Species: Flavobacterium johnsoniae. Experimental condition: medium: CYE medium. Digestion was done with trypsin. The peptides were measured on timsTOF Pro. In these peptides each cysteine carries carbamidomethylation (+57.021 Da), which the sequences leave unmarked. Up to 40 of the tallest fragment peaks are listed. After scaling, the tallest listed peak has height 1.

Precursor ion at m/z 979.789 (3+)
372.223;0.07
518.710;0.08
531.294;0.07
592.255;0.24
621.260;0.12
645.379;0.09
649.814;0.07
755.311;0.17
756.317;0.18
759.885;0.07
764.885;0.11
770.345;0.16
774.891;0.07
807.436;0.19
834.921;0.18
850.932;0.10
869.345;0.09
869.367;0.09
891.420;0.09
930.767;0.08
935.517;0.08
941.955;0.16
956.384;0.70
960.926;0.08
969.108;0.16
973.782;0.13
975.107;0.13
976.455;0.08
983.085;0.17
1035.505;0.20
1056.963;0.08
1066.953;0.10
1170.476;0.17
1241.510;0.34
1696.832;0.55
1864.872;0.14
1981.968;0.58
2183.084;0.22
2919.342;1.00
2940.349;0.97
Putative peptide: GKPFTLYPDFMTQGIADVSNYNDGMR
Conf.: strong, 90%
Not ruled out: none close
Modified residues: none | Elemental formula: C130H193N33O41S2 | Matched intensity: 47% | Backbone bonds with an ion: 10 of 25 | Protein: Topoisomerase-4 subunit A (SAMN05444388_105220, A0A1M5P390) | Protein positions: 240-265
Fragment ions: 956.384 [y8]; 1981.968 [b18]; 1696.832 [b15]; 1241.510 [y11]; 592.255 [y5]; 807.436 [b7]; 755.311 [y6]; 1170.476 [y10]; 941.955 [b17(2+)]; 770.345 [y14(2+)]; 1864.872 [b17-H2O]; 973.782 [precursor-H2O(3+)]; 621.260 [y11(2+)]; 869.367 [y7]; 1056.963 [y19-H2O(2+)]; 531.294 [b5]